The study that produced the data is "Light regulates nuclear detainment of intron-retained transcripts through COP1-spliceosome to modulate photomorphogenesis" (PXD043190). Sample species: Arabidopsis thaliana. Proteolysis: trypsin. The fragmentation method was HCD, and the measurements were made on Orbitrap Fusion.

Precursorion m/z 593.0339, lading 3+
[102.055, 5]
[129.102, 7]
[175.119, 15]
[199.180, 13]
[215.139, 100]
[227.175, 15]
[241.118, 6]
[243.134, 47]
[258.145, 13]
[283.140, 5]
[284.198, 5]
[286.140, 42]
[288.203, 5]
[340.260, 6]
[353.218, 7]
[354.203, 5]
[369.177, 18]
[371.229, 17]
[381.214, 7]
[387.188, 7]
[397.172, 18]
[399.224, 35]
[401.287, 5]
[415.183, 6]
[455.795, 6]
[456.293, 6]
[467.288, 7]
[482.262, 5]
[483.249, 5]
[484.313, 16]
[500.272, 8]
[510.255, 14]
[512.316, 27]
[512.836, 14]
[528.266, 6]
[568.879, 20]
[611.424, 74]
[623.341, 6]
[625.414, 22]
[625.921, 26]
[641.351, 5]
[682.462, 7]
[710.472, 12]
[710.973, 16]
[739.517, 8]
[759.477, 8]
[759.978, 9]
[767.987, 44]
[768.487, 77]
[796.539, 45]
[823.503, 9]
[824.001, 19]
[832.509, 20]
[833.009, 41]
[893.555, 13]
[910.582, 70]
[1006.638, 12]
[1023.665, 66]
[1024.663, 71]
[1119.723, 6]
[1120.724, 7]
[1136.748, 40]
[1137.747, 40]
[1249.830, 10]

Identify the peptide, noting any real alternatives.
IEN[Deamidated]GLLLLNGKPLLIR - good

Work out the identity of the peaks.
{"175.119": "y1", "288.203": "y2", "401.287": "y3", "611.424": "y5", "739.517": "y6", "796.539": "y7", "910.582": "y8", "455.795": "y8²⁺", "1023.665": "y9", "1136.748": "y10", "568.879": "y10²⁺", "1249.830": "y11", "625.414": "y11²⁺", "710.472": "y13²⁺", "767.987": "y14²⁺", "832.509": "y15²⁺", "243.134": "b2", "415.183": "b4", "528.266": "b5", "641.351": "b6", "893.555": "y8-NH3", "1006.638": "y9-NH3", "1119.723": "y10-NH3", "759.477": "y14-NH3²⁺", "823.503": "y15-H2O²⁺", "824.001": "y15-NH3²⁺", "397.172": "b4-H2O", "510.255": "b5-H2O", "623.341": "b6-H2O", "215.139": "a2", "387.188": "a4", "500.272": "a5", "199.180": "LL-CO internal", "227.175": "LL internal", "284.198": "GLL internal", "286.140": "N[Deamidated]GL internal", "340.260": "LLL internal", "399.224": "N[Deamidated]GLL internal", "102.055": "imm(E)", "456.293": "y8²⁺+i", "625.921": "y11²⁺+i", "710.973": "y13²⁺+i", "759.978": "y14-NH3²⁺+i", "768.487": "y14²⁺+i", "1024.663": "y9+i", "1120.724": "y10-NH3+i", "1137.747": "y10+i"}